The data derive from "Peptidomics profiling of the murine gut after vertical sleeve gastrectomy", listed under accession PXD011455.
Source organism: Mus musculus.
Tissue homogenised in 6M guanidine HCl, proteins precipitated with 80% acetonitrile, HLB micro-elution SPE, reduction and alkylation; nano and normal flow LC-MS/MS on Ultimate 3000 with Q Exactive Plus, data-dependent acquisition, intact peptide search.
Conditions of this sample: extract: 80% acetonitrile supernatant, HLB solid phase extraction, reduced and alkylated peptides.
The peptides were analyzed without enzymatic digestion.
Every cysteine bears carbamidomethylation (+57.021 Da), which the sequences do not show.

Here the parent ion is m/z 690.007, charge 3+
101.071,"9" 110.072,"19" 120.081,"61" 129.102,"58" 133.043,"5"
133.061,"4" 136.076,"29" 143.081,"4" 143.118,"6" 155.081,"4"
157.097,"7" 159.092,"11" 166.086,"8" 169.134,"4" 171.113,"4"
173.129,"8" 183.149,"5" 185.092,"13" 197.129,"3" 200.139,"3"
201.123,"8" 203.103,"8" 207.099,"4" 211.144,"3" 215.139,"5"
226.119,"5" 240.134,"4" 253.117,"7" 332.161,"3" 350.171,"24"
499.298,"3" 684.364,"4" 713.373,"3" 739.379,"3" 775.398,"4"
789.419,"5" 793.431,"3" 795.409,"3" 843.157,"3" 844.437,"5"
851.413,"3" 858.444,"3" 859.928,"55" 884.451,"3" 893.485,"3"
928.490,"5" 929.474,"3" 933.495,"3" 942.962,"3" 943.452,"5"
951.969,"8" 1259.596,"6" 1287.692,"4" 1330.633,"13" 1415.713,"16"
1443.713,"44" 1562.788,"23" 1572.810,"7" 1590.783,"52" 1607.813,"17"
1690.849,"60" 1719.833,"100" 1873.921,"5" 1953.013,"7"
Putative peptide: IGNERFRCPEALFQPSF (weak, 50%) / IGNERFRCPEAIFQPSF (weak, 50%)
These differ only by I and L, which have the same mass.
Observed mass: 2066.999 Da
Annotated peaks, assuming the first:
imm Q	101.071
imm F	120.081
imm C(cam)	133.043
a2	143.118
y1	166.086
b2	171.113
y2	253.117
y3-18	332.161
y3	350.171
b14-17(2+)	851.413
b14(2+)	859.928
b16-18(2+)	942.962
b16-17(2+)	943.452
b16(2+)	951.969
b10	1259.596
b11	1330.633
a12	1415.713
b12	1443.713
a13	1562.788
b13	1590.783